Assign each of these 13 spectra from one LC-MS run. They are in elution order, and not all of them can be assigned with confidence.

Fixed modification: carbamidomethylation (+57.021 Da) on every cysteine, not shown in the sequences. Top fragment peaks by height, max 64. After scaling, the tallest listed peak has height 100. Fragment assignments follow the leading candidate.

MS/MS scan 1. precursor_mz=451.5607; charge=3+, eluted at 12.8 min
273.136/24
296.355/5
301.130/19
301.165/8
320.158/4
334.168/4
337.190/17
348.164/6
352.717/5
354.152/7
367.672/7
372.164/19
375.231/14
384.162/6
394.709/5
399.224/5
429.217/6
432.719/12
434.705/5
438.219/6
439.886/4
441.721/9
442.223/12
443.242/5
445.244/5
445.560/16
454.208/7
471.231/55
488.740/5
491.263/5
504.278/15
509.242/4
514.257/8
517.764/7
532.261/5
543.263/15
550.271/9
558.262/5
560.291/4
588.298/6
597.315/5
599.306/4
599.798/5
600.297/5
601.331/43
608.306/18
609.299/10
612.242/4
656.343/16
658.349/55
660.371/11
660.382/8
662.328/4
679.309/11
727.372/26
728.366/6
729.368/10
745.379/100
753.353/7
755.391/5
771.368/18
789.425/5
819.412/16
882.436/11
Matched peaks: 375.231 y3, 504.278 y4, 601.331 y5, 301.165 y5(2+), 658.349 y6, 745.379 y7, 882.436 y8, 441.721 y8(2+), 491.263 y9(2+), 301.130 b2, 372.164 b3, 471.231 b4, 608.306 b5, 348.164 b6(2+), 727.372 y7-18, 728.366 y7-17, 432.719 y8-18(2+), 517.764 y10-18(2+), 599.306 y11-18(2+), 599.798 y11-17(2+), 354.152 b3-18, 367.672 b7-18(2+), 273.136 a2, 445.560 prec-18(3+), 600.297 y11-17(2+) iso1
Hits:
1. HYAVHSGPESLR (99%)
Error: -2.2 ppm; Share of listed intensity explained: 63%; Cleavages seen: 8 of 11

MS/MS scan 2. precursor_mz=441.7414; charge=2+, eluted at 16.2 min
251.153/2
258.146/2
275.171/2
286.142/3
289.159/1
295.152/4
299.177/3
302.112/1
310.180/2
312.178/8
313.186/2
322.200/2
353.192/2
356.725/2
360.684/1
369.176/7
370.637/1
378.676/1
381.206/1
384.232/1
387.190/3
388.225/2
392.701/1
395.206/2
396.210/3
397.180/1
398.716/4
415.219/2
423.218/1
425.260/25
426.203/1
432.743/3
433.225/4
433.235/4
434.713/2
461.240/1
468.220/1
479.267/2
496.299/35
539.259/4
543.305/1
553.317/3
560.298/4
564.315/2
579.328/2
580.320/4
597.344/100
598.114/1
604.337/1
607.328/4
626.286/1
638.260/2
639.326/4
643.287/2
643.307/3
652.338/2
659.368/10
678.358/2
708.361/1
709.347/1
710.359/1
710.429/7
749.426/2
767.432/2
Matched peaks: 312.178 y2, 425.260 y3, 496.299 y4, 597.344 y5, 299.177 y5(2+), 710.429 y6, 384.232 y7(2+), 286.142 b3, 387.190 b4, 708.361 b7, 295.152 y2-17, 479.267 y4-17, 579.328 y5-18, 580.320 y5-17, 369.176 b4-18, 258.146 a3, 432.743 prec-18(2+), 433.235 prec-17(2+)
Hits:
1. DGLTALHR (99%)
Error: -4.2 ppm; Share of listed intensity explained: 68%; Cleavages seen: 7 of 7

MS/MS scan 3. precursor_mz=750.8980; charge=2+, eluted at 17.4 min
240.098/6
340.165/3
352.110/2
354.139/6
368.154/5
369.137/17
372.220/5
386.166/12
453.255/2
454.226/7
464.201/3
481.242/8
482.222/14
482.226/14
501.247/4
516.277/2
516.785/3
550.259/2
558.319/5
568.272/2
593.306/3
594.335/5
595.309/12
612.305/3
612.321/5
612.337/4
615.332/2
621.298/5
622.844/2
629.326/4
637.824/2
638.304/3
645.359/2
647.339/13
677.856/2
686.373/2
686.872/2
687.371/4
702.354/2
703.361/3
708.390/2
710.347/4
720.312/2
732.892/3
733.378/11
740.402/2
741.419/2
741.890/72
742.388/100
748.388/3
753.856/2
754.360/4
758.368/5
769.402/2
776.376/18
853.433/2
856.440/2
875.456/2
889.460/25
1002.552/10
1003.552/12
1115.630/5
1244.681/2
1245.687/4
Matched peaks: 647.339 y5, 776.376 y6, 889.460 y7, 1002.552 y8, 1115.630 y9, 558.319 y9(2+), 1244.681 y10, 622.844 y10(2+), 686.872 y11(2+), 386.166 b3, 612.337 b5, 677.856 b11(2+), 372.220 y3-17, 629.326 y5-18, 758.368 y6-18, 240.098 b2-17, 368.154 b3-18, 369.137 b3-17, 481.242 b4-18, 482.226 b4-17, 594.335 b5-18, 595.309 b5-17, 708.390 b6-17, 741.890 prec-18(2+), 742.388 prec-17(2+), 1003.552 y8 iso1
Hits:
1. QQEIIIEEENKK (99%)
Error: -1.1 ppm; Share of listed intensity explained: 73%; Cleavages seen: 8 of 11

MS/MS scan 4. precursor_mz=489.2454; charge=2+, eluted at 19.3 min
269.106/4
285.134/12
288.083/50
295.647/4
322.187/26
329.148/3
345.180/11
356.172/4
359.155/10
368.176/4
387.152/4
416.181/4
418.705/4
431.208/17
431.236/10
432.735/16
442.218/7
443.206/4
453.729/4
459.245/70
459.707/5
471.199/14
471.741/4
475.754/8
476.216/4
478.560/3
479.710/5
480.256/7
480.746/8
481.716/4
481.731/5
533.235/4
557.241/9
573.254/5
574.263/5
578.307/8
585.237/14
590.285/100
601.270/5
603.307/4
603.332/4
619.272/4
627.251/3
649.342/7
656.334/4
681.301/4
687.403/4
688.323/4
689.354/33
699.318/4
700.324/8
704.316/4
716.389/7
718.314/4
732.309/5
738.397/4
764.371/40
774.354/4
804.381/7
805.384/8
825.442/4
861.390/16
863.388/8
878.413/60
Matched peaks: 431.236 y3, 578.307 y4, 649.342 y5, 764.371 y6, 878.413 y7, 329.148 b3, 861.390 y7-17
Hits:
1. VNDAFHFK (99%)
Error: -0.4 ppm; Share of listed intensity explained: 20%; Cleavages seen: 5 of 7
Further peaks fit a co-eluting peptide: DGDVMHFR, 2+, precursor 488.72. Ions: 288.083 b3, 322.187 y2, 387.152 b4, 459.245 y3, 590.285 y4, 689.354 y5, 804.381 y6

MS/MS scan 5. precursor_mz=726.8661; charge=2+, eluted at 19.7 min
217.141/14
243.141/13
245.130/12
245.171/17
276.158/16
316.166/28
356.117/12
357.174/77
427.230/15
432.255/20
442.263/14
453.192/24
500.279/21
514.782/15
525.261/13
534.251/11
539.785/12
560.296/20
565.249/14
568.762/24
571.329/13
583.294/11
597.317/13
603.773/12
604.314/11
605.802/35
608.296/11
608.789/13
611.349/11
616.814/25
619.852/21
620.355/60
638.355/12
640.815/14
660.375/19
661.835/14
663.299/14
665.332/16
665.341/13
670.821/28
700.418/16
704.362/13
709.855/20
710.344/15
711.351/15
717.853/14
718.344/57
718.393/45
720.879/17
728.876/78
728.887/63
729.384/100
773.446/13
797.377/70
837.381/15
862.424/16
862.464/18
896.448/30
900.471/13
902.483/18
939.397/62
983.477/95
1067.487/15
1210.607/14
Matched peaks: 432.255 y3, 710.344 y5, 797.377 y6, 896.448 y7, 983.477 y8, 1210.607 y10, 605.802 y10(2+), 357.174 b3, 539.785 y9-18(2+), 638.355 b6-18, 717.853 prec-18(2+), 718.344 prec-17(2+)
Hits:
1. LENISVSYDERK (99%)
Error: -5.5 ppm; Share of listed intensity explained: 28%; Cleavages seen: 7 of 11

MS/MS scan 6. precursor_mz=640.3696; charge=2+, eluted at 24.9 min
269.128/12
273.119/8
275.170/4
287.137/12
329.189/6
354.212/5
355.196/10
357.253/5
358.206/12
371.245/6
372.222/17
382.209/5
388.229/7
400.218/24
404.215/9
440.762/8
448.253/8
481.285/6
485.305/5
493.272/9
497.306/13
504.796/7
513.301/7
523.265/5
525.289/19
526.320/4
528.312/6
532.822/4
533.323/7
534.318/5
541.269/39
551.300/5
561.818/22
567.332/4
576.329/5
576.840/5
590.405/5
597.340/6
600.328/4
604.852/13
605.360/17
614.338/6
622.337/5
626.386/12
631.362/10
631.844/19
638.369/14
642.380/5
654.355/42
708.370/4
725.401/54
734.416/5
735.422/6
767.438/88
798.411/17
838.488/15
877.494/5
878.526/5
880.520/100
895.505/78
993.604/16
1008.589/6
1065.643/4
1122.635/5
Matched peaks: 275.170 y3, 404.215 y4, 541.269 y5, 654.355 y6, 767.438 y7, 880.520 y8, 440.762 y8(2+), 993.604 y9, 497.306 y9(2+), 532.822 y10(2+), 604.852 y12(2+), 287.137 b4, 400.218 b5, 513.301 b6, 626.386 b7, 523.265 y5-18, 567.332 y11-18(2+), 382.209 b5-18, 372.222 a5, 485.305 a6, 631.362 prec-18(2+), 493.272 internal LLHE
Hits:
1. AGSAIILLHEGAK (99%)
Error: -3.9 ppm; Share of listed intensity explained: 50%; Cleavages seen: 9 of 12

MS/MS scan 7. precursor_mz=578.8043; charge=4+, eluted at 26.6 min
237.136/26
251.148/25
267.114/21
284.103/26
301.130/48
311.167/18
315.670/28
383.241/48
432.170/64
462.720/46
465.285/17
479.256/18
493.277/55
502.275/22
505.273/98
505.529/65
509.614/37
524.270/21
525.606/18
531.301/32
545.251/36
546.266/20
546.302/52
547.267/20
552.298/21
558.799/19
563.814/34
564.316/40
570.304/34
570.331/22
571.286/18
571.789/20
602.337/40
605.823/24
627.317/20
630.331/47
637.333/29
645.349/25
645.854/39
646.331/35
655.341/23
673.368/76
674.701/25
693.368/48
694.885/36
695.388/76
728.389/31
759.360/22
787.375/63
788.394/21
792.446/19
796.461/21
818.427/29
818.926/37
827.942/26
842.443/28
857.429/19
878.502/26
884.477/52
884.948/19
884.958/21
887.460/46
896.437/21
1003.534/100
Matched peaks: 383.241 y3, 546.302 y4, 693.368 y5, 792.446 y6, 1003.534 y8, 502.275 y8(2+), 645.349 y11(2+), 694.885 y12(2+), 827.942 y14(2+), 552.298 y14(3+), 884.477 y15(2+), 673.368 y17(3+), 432.170 b3, 545.251 b4, 787.375 b6, 462.720 b7(2+), 655.341 b11(2+), 818.926 y14-18(2+), 646.331 b11-18(2+), 267.114 a2, 479.256 internal LEHV, 493.277 internal HLLE, 547.267 internal VFYH, 645.854 y11(2+) iso1
Hits:
1. MYHLLEHVGTKPNVFYHVK (99%)
Error: -2.4 ppm; Share of listed intensity explained: 44%; Cleavages seen: 12 of 18

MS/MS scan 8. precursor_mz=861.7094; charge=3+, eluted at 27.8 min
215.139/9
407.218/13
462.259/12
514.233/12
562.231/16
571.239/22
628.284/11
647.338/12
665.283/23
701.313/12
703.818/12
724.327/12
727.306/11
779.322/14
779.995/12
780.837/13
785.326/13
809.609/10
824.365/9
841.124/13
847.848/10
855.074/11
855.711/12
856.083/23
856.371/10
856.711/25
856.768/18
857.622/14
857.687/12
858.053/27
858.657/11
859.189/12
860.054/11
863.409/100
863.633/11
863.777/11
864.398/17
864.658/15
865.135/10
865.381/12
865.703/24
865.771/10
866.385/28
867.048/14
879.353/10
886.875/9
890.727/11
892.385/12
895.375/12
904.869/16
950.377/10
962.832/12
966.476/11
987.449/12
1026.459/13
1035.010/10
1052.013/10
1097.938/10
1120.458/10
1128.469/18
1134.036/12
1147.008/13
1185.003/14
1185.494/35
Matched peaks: 647.338 y5, 863.409 y7, 1026.459 y8, 1185.003 y20(2+), 215.139 b2, 779.322 b14(2+), 1097.938 b19(2+), 864.398 b8-18, 865.381 b8-17, 895.375 b16-18(2+), 855.711 prec-18(3+), 1185.494 y20(2+) iso1
Hits:
1. TLNEEGTHASDLCEYSEEEITR (60%)

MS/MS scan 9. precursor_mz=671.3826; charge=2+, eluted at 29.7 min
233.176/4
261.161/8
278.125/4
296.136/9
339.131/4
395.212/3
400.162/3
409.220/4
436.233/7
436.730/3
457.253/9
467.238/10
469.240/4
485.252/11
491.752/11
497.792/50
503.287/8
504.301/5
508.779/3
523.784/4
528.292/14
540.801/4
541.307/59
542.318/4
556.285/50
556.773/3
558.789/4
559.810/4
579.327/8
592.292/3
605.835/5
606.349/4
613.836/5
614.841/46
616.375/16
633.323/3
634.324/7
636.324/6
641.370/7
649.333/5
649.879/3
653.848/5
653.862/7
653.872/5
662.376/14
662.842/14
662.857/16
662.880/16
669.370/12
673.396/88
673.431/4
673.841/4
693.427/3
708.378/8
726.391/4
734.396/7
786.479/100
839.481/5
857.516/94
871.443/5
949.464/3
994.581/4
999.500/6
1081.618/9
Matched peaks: 503.287 y4, 616.375 y5, 673.396 y6, 786.479 y7, 857.516 y8, 994.581 y9, 497.792 y9(2+), 1081.618 y10, 541.307 y10(2+), 614.841 y11(2+), 261.161 b2, 485.252 b4, 556.285 b5, 669.370 b6, 726.391 b7, 839.481 b8, 605.835 y11-18(2+), 467.238 b4-18, 708.378 b7-18, 457.253 a4, 528.292 a5, 662.376 prec-18(2+), 278.125 internal SHA-18, 296.136 internal SHA, 409.220 internal SHAL, 662.880 prec-18(2+) iso1
Hits:
1. IFSHALGLINTR (99%)
Error: -4.3 ppm; Share of listed intensity explained: 76%; Cleavages seen: 8 of 11

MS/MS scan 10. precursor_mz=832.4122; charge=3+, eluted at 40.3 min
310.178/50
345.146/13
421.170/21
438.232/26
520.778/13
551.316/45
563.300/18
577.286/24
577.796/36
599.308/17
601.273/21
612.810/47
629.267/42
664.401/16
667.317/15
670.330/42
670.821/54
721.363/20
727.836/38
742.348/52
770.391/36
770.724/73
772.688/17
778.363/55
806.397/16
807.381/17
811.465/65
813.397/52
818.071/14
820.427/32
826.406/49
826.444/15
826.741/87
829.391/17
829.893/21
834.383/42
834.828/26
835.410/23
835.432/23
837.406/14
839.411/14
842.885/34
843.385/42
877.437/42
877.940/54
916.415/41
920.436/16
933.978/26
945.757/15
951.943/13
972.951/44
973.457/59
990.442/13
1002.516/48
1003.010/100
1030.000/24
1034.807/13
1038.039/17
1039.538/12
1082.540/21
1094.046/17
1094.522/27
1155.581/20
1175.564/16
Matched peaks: 310.178 y2, 438.232 y3, 551.316 y4, 664.401 y5, 811.465 y6, 813.397 y13(2+), 877.437 y14(2+), 933.978 y15(2+), 1002.516 y16(2+), 1038.039 y17(2+), 721.363 y18(3+), 770.391 y19(3+), 421.170 b4, 629.267 b6, 742.348 b7, 577.286 b10(2+), 612.810 b11(2+), 670.330 b12(2+), 727.836 b13(2+), 778.363 b14(2+), 842.885 b15(2+), 916.415 b16(2+), 972.951 b17(2+), 834.383 b15-17(2+), 601.273 a6, 826.406 prec-18(3+), 826.741 prec-17(3+), 770.724 y19(3+) iso1, 843.385 b15(2+) iso1, 877.940 y14(2+) iso1, 973.457 b17(2+) iso1, 1003.010 y16(2+) iso1
Hits:
1. ADFSAHIKPWADDTEFILQYK (99%)
Error: -0.8 ppm; Share of listed intensity explained: 69%; Cleavages seen: 17 of 20

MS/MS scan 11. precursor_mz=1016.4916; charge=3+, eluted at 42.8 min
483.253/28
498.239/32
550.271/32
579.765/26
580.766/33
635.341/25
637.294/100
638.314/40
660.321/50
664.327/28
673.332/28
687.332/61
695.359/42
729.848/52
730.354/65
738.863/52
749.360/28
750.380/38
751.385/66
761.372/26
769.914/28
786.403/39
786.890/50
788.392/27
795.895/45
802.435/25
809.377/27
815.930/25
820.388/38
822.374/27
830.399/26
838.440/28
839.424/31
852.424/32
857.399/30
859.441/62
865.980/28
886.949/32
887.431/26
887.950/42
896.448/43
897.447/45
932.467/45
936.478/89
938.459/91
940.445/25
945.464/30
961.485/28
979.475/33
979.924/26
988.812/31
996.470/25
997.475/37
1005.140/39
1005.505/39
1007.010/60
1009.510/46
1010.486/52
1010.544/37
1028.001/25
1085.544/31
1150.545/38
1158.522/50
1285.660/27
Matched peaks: 550.271 y5, 637.294 y6, 750.380 y7, 938.459 y9, 498.239 y10(2+), 1158.522 y11, 579.765 y11(2+), 729.848 y14(2+), 788.392 b7, 695.359 b13(2+), 738.863 b14(2+), 852.424 b16(2+), 945.464 b18(2+), 1005.505 y20-18(2+), 730.354 b14-17(2+), 786.403 b15-18(2+), 786.890 b15-17(2+), 886.949 b17-18(2+), 887.431 b17-17(2+), 936.478 b18-18(2+), 1010.486 prec-18(3+)
Hits:
1. LKEQMASMTANIASLNSVYGGMLSAMSNK (90%)
Error: -2.2 ppm; Share of listed intensity explained: 40%; Cleavages seen: 11 of 28

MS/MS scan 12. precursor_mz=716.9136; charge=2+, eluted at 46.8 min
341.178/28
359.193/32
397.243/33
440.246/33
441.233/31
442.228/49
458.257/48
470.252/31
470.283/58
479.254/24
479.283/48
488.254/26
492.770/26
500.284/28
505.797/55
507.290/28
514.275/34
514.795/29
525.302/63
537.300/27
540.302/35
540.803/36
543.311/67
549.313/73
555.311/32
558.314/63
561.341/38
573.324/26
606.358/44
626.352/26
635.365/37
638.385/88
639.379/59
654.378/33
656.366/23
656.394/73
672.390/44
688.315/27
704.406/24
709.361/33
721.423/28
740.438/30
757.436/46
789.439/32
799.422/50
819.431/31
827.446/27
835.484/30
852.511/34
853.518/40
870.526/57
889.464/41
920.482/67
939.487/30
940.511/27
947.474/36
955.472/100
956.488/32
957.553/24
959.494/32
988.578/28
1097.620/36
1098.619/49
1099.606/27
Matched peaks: 543.311 b5, 656.394 b6, 757.436 b7, 870.526 b8, 957.553 b9, 458.257 y5-18, 525.302 b5-18, 638.385 b6-18, 852.511 b8-18, 1097.620 b11-18, 359.193 internal LSAS, 1098.619 b11-18 iso1
Hits:
1. LLNTTITLSASLVS (90%)
Error: -4.1 ppm; Share of listed intensity explained: 24%; Cleavages seen: 5 of 13

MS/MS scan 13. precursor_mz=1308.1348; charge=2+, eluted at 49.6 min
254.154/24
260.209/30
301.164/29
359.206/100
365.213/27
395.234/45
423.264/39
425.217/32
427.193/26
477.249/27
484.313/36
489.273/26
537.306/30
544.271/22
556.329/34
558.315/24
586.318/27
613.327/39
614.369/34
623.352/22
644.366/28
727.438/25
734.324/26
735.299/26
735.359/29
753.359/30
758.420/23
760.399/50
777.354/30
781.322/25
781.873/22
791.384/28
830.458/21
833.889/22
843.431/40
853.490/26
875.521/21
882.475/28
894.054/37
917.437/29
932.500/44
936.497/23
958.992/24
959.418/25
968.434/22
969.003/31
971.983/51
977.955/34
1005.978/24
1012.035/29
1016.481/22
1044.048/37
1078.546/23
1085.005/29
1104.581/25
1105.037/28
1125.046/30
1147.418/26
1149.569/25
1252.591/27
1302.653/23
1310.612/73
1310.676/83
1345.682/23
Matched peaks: 423.264 y3, 586.318 y4, 613.327 b7, 760.399 b8, 932.500 b10, 833.889 y15-17(2+), 425.217 b5-18, 843.431 b9-18, 1149.569 b12-17
Hits:
1. AVNASLGFTASFGDFTATVDGYYIK (60%)

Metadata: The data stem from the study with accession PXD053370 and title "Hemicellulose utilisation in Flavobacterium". The sample material stems from Flavobacterium sp. F52. Whole-cell proteomics of Flavobacterium strains grown on xyloglucan versus glucose as sole carbon source to identify the machinery for xyloglucan utilisation. Triplicate cultures were compared by label-free quantification, revealing an induced polysaccharide utilisation locus (XyGUL). Peptides were produced with trypsin as the protease. Instrument = Orbitrap Fusion.